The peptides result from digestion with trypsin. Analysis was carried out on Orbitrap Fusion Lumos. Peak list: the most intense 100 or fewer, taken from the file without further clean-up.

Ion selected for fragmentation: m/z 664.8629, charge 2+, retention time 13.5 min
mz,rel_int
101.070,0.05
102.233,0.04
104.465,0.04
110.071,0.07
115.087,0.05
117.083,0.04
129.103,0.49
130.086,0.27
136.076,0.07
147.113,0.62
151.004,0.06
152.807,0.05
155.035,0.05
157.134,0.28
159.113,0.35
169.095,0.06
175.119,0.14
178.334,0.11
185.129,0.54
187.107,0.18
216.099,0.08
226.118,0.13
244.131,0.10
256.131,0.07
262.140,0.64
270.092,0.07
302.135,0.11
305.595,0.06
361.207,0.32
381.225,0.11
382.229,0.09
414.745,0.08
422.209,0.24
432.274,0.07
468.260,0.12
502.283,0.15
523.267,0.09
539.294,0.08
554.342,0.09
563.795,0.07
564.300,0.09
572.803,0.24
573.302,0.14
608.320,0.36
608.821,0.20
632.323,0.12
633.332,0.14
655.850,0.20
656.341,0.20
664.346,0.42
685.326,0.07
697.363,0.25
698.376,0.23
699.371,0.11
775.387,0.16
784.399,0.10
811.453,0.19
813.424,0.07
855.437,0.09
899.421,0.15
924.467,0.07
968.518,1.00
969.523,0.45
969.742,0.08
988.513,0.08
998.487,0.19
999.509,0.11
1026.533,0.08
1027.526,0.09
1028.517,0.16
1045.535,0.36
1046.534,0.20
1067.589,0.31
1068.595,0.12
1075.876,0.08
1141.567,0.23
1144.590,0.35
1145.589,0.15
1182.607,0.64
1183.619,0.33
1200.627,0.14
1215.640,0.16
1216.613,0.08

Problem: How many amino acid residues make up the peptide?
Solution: 13 residues long.

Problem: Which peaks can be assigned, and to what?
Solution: 968.518 is b10, 262.140 is y2, 1182.607 is b12, 147.113 is y1, 185.129 is b2, 129.103 is y1-H2O, 969.523 is b10 M+1, 608.320 is y12++, 1045.535 is y10, 1144.590 is y11, 1183.619 is b12 M+1, 361.207 is y3, 1067.589 is b11, 157.134 is a2, 130.086 is y1-NH3, 572.803 is y11++, 655.850 is p-H2O++, 656.341 is p-NH3++, 608.821 is y12++ M+1, 1046.534 is y10 M+1, 775.387 is y7, 1215.640 is y12, 1028.517 is y10-NH3, 1145.589 is y11 M+1, 573.302 is y11++ M+1, 1068.595 is b11 M+1, 244.131 is y2-H2O, 554.342 is b6, 1027.526 is y10-H2O, 564.300 is y11-H2O++ M+1, 523.267 is y10++, 988.513 is y9, 563.795 is y11-H2O++

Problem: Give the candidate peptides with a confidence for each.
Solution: LAVGGRPTTDVDK 99%

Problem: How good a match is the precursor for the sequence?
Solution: Computed m/z 664.8621, giving +1.3 ppm error.

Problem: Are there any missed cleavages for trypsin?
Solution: Count: 0.

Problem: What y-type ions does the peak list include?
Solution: y1, y2, y3, y7, y9, y10, y11 and y12.